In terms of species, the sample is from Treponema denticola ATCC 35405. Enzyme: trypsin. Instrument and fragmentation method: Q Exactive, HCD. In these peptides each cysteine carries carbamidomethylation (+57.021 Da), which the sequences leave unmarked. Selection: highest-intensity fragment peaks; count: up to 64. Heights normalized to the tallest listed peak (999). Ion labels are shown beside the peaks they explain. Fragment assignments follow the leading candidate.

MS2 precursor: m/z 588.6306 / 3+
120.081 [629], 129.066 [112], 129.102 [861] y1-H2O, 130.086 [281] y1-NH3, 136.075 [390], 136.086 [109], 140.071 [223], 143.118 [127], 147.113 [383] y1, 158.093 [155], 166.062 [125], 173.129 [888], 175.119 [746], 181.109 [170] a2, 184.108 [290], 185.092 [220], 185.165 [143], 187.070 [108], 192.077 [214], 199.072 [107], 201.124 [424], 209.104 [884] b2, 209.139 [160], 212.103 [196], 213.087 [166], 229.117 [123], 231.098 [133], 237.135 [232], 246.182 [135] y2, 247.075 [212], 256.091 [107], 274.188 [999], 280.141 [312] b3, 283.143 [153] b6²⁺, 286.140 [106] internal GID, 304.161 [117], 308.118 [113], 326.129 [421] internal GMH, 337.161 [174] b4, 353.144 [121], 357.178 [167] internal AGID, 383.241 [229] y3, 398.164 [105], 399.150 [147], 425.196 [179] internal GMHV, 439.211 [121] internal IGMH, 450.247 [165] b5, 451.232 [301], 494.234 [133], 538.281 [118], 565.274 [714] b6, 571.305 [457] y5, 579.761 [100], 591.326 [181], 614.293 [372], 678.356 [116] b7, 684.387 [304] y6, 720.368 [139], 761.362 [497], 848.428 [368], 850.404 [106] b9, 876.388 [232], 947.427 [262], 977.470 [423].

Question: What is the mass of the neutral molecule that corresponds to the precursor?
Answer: Take the m/z, subtract 1.00728, multiply what remains by 3, and you get 1762.870 Da.

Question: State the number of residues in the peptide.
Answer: Residue count: 17.

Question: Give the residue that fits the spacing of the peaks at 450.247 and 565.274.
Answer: Difference 115.027, in line with aspartate (D) (residue mass 115.027).

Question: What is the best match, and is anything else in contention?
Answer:
1. AHAGIDIGDTEIGMHVK: 99%

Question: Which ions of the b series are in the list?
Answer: b2, b3, b4, b5, b6, b7 and b9.

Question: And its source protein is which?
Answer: UPF0340 protein TDE_1278 (TDE_1278, Q73N77), residues 131 to 147.